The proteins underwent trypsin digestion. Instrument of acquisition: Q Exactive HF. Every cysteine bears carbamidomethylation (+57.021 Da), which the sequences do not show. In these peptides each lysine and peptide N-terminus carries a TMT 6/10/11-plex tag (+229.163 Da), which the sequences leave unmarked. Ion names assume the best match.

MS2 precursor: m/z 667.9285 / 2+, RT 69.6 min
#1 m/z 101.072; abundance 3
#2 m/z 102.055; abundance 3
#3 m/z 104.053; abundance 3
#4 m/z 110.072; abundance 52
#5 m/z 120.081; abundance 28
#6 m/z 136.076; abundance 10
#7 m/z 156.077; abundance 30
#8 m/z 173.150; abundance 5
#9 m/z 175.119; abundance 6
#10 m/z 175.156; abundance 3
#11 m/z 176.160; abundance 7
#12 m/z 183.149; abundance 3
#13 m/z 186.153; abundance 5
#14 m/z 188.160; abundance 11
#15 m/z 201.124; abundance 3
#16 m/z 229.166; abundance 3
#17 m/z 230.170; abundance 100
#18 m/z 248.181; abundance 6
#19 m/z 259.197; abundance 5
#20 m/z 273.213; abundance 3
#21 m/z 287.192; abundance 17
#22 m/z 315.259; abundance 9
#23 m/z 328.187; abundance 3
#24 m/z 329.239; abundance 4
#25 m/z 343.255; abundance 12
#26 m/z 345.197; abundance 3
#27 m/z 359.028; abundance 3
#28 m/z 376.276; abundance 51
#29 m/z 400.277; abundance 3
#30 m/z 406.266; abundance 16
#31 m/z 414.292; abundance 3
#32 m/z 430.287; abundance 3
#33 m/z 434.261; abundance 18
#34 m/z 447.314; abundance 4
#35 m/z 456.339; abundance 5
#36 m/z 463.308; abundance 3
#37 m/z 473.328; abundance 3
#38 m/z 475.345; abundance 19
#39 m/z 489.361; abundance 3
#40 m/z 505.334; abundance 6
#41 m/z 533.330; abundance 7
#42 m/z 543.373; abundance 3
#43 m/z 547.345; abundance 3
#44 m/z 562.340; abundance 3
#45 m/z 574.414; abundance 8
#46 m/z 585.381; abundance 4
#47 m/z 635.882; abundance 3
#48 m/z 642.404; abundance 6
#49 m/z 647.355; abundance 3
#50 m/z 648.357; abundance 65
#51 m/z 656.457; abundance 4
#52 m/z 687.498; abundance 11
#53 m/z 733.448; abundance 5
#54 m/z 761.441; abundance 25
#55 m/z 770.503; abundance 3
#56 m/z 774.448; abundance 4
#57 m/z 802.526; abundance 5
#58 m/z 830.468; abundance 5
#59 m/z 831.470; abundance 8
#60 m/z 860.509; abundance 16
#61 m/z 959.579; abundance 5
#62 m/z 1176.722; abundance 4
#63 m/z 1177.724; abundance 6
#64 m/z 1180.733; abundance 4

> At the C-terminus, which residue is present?
Lysine, written K.

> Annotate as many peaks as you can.
120.081: F immonium, 230.170: intact tag, 259.197: a1, 287.192: b1, 328.187: internal VDL, 376.276: y1, 406.266: a2, 434.261: b2, 475.345: y2, 505.334: a3, 533.330: b3, 574.414: y3, 648.357: b4, 687.498: y4, 733.448: a5, 761.441: b5, 802.526: y5, 860.509: b6, 959.579: b7

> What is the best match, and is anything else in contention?
  GFVDLVVK (very high)

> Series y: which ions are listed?
y1, y2, y3, y4 and y5.

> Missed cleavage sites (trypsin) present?
Missed cleavages: none.

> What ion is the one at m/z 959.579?
For m/z 959.579, the assignment is b7: the first 7 residues (GFVDLVV), charge 1+.